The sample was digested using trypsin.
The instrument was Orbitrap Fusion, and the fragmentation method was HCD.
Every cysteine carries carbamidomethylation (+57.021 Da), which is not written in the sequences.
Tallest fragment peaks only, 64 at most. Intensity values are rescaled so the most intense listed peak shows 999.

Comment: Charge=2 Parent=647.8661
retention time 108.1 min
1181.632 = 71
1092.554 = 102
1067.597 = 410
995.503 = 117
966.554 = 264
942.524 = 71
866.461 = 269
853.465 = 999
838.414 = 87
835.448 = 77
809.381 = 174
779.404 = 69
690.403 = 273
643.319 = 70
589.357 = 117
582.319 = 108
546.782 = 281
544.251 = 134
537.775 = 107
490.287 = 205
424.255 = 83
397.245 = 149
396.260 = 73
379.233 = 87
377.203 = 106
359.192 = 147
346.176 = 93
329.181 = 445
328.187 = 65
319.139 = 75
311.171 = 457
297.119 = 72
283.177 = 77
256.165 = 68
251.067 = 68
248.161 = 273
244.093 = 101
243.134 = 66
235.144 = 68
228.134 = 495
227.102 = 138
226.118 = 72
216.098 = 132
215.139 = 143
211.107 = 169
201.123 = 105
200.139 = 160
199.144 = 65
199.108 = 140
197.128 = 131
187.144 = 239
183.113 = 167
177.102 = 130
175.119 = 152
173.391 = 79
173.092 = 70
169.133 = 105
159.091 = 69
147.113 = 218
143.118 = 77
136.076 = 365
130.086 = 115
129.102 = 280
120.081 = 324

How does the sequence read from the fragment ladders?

The precursor ion (m/z 647.8661, charge 2+) has a neutral mass of 1293.718 Da.

y series, read from the C-terminus, starting from water plus a proton (19.018):
y1 147.113: +128.095 = K
y2 248.161: +101.048 = T
y3 377.203: +129.042 = E
y4 490.287: +113.084 = L/I
y5 589.357: +99.070 = V
y6 690.403: +101.046 = T
y7 853.465: +163.062 = Y
y8 966.554: +113.089 = L/I
y9 1067.597: +101.043 = T
y10 1181.632: +114.035 = N
MH+ - last y ion: 113.09 = L/I

The b-ion series, read from the N-terminus, with a start of 1.007 (one proton):
b2 228.134: +227.127 = a gap that fits A + R, or L/I + N, or Q + V (order open)
b3 329.181: +101.047 = T

Peptide match LNTIYTVIETK; calc. mass 1293.718 Da. The ladders do not distinguish L from I.

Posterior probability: 99%
Interpreted peaks: 147.11 [y1], 248.16 [y2], 377.20 [y3], 490.29 [y4], 589.36 [y5], 690.40 [y6], 853.47 [y7], 966.55 [y8], 1067.60 [y9], 1181.63 [y10], 228.13 [b2], 329.18 [b3], 129.10 [y1-H2O], 130.09 [y1-NH3], 359.19 [y3-H2O], 835.45 [y7-H2O], 582.32 [y10-H2O²⁺], 211.11 [b2-NH3], 311.17 [b3-H2O], 424.26 [b4-H2O], 200.14 [a2], 183.11 [int(TV-H2O)], 187.14 [int(TI-CO)], 197.13 [int(TI-H2O)], 201.12 [int(TV)], 215.14 [int(TI)], 216.10 [int(NT)], 243.13 [int(IE)], 136.08 [imm. Y]